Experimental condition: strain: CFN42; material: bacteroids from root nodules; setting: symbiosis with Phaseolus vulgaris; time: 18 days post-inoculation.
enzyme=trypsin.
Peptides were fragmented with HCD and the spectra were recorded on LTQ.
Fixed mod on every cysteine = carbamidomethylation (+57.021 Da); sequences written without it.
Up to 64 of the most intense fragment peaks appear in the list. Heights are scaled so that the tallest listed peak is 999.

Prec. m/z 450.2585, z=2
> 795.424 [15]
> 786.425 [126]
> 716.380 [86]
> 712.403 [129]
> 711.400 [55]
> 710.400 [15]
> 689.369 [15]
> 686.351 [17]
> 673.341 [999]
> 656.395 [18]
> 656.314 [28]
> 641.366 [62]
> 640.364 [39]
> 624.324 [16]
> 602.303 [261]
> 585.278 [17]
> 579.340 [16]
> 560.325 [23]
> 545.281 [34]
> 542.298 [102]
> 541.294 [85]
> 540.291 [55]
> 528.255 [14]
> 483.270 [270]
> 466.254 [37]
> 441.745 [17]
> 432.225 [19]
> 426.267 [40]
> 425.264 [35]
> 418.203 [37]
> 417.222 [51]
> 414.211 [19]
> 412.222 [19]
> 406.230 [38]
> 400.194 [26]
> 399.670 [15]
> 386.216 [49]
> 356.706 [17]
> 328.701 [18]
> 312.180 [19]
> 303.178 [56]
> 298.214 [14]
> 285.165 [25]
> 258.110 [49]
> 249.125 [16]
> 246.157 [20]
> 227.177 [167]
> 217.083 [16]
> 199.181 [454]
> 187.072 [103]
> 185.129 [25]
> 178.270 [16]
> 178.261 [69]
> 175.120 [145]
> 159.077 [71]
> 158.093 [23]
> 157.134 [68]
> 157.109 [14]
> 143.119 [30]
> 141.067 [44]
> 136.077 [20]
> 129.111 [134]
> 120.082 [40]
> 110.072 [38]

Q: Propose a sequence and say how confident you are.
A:
- LLAGQNGAR (prob. 99%)

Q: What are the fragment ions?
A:
175.120: y1 +R
246.157: y2 +A
303.178: y3 +G
417.222: y4 +N
545.281: y5 +Q
602.303: y6 +G
673.341: y7 +A
786.425: y8 +L
227.177: b2 +LL
298.214: b3 +A
157.109: y1-H2O
158.093: y1-NH3
400.194: y4-NH3
528.255: y5-NH3
585.278: y6-NH3
656.314: y7-NH3
199.181: a2
441.745: precursor-NH3++
157.134: internal LA-CO
185.129: internal LA
Probable co-eluting peptide: GEAVDLHR, charge 2, m/z 448.73; its peaks: b2 187.072, b3 258.110, y2 312.180, y3 425.264, y4 540.291, y6 710.400